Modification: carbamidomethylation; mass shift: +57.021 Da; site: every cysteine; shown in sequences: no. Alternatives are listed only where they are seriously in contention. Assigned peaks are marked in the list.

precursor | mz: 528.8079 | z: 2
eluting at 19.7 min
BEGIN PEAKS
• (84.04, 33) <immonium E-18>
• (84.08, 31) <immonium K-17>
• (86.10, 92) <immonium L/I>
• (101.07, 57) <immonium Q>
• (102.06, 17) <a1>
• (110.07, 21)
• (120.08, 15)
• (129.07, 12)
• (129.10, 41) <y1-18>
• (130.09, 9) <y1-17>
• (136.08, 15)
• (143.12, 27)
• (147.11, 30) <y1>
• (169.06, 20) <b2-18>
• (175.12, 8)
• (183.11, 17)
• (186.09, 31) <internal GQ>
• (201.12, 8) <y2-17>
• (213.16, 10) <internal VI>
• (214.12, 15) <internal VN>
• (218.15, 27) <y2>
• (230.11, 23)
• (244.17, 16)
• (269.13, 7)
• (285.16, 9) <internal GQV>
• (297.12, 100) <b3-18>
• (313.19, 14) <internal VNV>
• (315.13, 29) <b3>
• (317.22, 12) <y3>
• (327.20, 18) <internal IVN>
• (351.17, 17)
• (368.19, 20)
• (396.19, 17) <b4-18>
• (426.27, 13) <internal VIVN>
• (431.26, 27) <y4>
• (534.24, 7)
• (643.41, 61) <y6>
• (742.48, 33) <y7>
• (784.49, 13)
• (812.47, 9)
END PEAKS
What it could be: {"EGQVIVNVAK": "confident"}
Chemical formula: C46H81N13O15; Monoisotopic mass: 1055.5975 Da; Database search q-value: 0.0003; Protein: Glycerol-3-phosphate dehydrogenase [NAD(P)+] (gpsA, B0MEA8); Residues: 97-106; Organism: Anaerostipes caccae; Neutral mass: 1055.601 Da; Residues whose order the peaks leave open: E1-Q3, I5-V6

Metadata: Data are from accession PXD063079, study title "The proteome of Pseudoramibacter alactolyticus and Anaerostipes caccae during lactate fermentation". Organisms in this study: Anaerostipes caccae and Pseudoramibacter alactolyticus. Sample details: material: cells; time: mid-exponential phase. The peptides result from digestion with trypsin. Spectra were acquired by HCD fragmentation; the instrument was Q Exactive.